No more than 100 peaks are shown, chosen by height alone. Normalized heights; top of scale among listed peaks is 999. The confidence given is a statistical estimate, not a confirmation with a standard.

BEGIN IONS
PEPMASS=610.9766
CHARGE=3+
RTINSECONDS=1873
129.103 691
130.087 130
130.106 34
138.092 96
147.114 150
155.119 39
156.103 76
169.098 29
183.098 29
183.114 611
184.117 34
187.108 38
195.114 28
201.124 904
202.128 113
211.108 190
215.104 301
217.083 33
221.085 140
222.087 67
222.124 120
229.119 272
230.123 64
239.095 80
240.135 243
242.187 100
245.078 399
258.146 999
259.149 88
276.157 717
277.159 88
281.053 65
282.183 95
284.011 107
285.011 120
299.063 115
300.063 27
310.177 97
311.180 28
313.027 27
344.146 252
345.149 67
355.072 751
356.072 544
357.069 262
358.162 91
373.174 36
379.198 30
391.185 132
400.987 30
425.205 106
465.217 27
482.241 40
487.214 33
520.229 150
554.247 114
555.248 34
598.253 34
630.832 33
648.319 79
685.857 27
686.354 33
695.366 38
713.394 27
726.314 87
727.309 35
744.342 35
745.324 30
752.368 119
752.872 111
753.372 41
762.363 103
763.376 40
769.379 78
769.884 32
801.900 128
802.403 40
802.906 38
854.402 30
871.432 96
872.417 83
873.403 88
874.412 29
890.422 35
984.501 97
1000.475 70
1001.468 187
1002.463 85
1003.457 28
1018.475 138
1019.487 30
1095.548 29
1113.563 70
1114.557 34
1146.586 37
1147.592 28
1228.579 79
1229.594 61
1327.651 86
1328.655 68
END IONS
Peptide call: EVVDELKQQNKEDEK
Reliability: 99%
Runners-up: none in contention
PTMs: none | Calculated monoisotopic mass: 1829.9007 Da | Precursor error: +4.0 ppm | Explained intensity: 63% | Backbone bonds with an ion: 11 of 14 | Protein: EPM2A-interacting protein 1 (EPM2AIP1, Q7L775) | Residues: 439-453 | Taxon: Homo sapiens
Identified fragments: 129.103 y1-H2O | 130.087 y1-NH3 | 130.106 y1-H2O M+1 | 147.114 y1 | 187.108 internal VD-CO | 201.124 a2 | 202.128 a2 M+1 | 211.108 b2-H2O | 215.104 internal VD | 217.083 internal DE-CO | 229.119 b2 | 230.123 b2 M+1 | 242.187 internal LK | 245.078 internal DE | 258.146 y2-H2O | 259.149 y2-H2O M+1 | 276.157 y2 | 277.159 y2 M+1 | 310.177 b3-H2O | 311.180 b3-H2O M+1 | 344.146 internal VDE | 345.149 internal VDE M+1 | 358.162 internal DEL | 373.174 y3-H2O | 391.185 y3 | 425.205 b4-H2O | 487.214 internal NKED | 520.229 y4 | 554.247 b5-H2O | 555.248 b5-H2O M+1 | 648.319 y5 | 685.857 y11-H2O(2+) | 686.354 y11-NH3(2+) | 744.342 y6-H2O | 745.324 y6-NH3 | 752.368 y12(2+) | 752.872 y12(2+) M+1 | 753.372 y12(2+) M+2 | 762.363 y6 | 769.379 b13-H2O(2+) | 769.884 b13-H2O(2+) M+1 | 801.900 y13(2+) | 802.403 y13(2+) M+1 | 802.906 y13(2+) M+2 | 872.417 y7-H2O | 873.403 y7-NH3 | 874.412 y7-NH3 M+1 | 890.422 y7 | 1000.475 y8-H2O | 1001.468 y8-NH3 | 1002.463 y8-NH3 M+1 | 1003.457 y8-NH3 M+2 | 1018.475 y8 | 1019.487 y8 M+1 | 1146.586 y9 | 1147.592 y9 M+1

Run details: Material from Homo sapiens was analysed. Proteins were digested with trypsin. The fragmentation method was HCD.